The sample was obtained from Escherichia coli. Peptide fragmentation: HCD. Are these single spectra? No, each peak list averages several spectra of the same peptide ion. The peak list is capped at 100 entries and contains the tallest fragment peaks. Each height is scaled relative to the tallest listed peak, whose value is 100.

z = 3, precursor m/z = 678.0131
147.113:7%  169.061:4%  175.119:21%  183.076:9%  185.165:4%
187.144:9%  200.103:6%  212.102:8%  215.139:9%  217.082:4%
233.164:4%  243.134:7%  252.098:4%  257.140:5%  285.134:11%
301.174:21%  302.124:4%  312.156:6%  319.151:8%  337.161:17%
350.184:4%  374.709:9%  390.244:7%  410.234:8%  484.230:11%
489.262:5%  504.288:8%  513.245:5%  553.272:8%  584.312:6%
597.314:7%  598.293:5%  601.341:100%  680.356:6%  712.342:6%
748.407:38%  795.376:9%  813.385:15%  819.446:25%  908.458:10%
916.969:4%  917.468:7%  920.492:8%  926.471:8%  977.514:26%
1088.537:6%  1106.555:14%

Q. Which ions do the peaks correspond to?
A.
175.119	y1 +R
390.244	y3 +SK
504.288	y4 +N
601.341	y5 +P
301.174	y5++
748.407	y6 +F
374.709	y6++
819.446	y7 +A
920.492	y8 +T
977.514	y9 +G
489.262	y9++
1106.555	y10 +E
916.969	y16++
200.103	b2 +AQ
337.161	b3 +H
484.230	b4 +F
597.314	b5 +I
712.342	b6 +D
813.385	b7 +T
926.471	b8 +L
584.312	y5-NH3
1088.537	y10-H2O
183.076	b2-NH3
319.151	b3-H2O
795.376	b7-H2O
908.458	b8-H2O
598.293	b11-H2O++
187.144	internal TL-CO
212.102	internal PN
215.139	internal TL
217.082	internal DT
243.134	internal LE
257.140	internal HF-CO
285.134	internal HF
513.245	internal HFID
917.468	y16++ isotope

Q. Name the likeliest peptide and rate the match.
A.
- AQHFIDTLEGTAFPNSKR (prob. 0.99)